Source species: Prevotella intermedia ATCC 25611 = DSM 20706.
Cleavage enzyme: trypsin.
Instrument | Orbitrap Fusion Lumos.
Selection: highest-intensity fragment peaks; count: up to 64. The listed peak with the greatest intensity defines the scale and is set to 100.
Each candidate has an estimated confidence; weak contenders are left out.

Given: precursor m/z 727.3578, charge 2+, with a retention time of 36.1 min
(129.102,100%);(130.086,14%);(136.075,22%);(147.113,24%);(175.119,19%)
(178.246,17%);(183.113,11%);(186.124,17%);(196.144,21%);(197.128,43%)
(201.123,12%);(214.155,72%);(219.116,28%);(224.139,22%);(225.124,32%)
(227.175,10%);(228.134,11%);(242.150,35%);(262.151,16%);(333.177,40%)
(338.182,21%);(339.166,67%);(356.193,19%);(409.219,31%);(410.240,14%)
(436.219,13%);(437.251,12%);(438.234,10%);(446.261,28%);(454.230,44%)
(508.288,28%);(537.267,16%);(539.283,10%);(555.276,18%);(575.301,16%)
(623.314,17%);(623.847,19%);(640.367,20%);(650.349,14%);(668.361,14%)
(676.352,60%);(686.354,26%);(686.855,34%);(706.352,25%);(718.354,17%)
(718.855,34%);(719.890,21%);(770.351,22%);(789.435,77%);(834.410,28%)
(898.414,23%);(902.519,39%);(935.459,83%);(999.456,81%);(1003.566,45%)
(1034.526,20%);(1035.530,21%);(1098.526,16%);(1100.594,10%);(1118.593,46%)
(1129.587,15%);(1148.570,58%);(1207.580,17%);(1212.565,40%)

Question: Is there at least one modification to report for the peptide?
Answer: Yes, the peptide has oxidation on M7.

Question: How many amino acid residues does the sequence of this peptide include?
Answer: Length: 12 residues.

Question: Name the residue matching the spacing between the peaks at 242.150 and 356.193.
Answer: Spacing 114.043 -> asparagine (N), residue mass 114.043.

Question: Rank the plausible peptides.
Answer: QLNVTQM(+15.99)DVFSR (confidence 0.99)

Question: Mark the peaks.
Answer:
175.12 → y1
214.16 → a2
224.14 → b2-H2O
225.12 → b2-NH3
242.15 → b2
262.15 → y2
338.18 → b3-H2O
339.17 → b3-NH3
356.19 → b3
409.22 → y3
437.25 → b4-H2O
438.23 → b4-NH3
508.29 → y4
539.28 → b5-NH3
623.31 → y5
706.35 → y6-CH4SO
718.35 → precursor-H2O++
770.35 → y6
834.41 → y7-CH4SO
898.41 → y7
935.46 → y8-CH4SO
999.46 → y8
1034.53 → y9-CH4SO
1035.53 → y9-CH4SO M+1
1098.53 → y9
1148.57 → y10-CH4SO
1212.57 → y10